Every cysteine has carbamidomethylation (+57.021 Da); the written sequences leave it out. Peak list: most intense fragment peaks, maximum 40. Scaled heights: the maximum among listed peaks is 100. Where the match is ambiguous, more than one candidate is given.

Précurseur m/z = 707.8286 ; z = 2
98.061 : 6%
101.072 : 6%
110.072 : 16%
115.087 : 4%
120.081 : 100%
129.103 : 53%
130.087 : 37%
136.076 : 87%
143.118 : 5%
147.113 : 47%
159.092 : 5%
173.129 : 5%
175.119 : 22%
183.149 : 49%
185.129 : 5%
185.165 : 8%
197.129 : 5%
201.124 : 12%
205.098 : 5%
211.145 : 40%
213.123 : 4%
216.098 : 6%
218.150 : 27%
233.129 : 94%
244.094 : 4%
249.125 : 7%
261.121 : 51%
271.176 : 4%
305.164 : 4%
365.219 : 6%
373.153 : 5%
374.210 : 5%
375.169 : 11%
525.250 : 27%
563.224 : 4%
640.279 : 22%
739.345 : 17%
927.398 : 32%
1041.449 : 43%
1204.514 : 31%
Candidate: LPYNGMVDCFAK (very high)
Monoisotopic mass: 1413.6421 Da
Error: +0.4 ppm
Intensity explained: 67%
Bonds covered: 8 of 11
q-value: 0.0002
Source protein: Mitochondrial 2-oxoglutarate/malate carrier protein (SMACR_12602, A0A8S8ZQB5)
Fragment assignments: 120.081 [imm. F]; 136.076 [imm. Y]; 129.103 [y1-18]; 183.149 [a2]; 147.113 [y1]; 1041.449 [y9]; 211.145 [b2]; 130.087 [y1-17]; 1204.514 [y10]; 218.150 [y2]; 525.250 [y4]; 640.279 [y5]; 739.345 [y6]; 201.124 [y2-17]; 375.169 [int. PYN]; 365.219 [y3]; 374.210 [b3]

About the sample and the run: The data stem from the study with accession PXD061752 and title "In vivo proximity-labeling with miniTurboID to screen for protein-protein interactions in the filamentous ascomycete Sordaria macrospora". This one is from Sordaria macrospora. Experimental condition: material: mycelium, biotin affinity-enriched proteins; medium: Biomalt maize medium. Proteolytic enzyme: trypsin. What were the spectra measured on? Q Exactive HF. The software merged each recognised isotope cluster into one peak at charge 1.